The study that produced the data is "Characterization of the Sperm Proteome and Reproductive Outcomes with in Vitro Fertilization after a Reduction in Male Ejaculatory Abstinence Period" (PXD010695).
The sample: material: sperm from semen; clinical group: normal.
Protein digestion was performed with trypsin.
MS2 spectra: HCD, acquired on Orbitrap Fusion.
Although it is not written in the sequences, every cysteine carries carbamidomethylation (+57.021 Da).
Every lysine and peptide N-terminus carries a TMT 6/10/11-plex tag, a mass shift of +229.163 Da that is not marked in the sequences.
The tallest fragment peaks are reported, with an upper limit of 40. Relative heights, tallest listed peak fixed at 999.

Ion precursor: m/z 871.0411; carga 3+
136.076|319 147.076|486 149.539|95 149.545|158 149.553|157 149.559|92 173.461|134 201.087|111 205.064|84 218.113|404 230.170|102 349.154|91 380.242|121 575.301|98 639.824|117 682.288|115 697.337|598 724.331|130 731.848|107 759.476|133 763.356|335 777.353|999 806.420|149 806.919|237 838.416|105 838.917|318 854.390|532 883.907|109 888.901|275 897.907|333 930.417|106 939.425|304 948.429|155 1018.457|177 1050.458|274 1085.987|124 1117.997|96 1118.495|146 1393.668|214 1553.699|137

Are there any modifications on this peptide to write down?
Yes, this peptide carries oxidation on M14.

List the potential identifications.
GKDTCEEDCPGSTM[Oxidation]GYMAQ
Confidence: near certain, 99%
Other possibilities: n/a

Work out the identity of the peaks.
136.076 (immonium Y), 147.076 (y1+), 201.087 (y2-NH3+), 205.064 (internal M[Oxidation]G), 218.113 (y2+), 230.170 (tag ion), 349.154 (y3+), 380.242 (b3++), 575.301 (b6++), 639.824 (b7++), 697.337 (b8++), 759.476 (b3+), 777.353 (b9++), 854.390 (b11++), 888.901 (b12-H2O++), 897.907 (b12++), 939.425 (b13-H2O++), 948.429 (b13++), 1050.458 (b15++), 1393.668 (b8+), 1553.699 (b9+)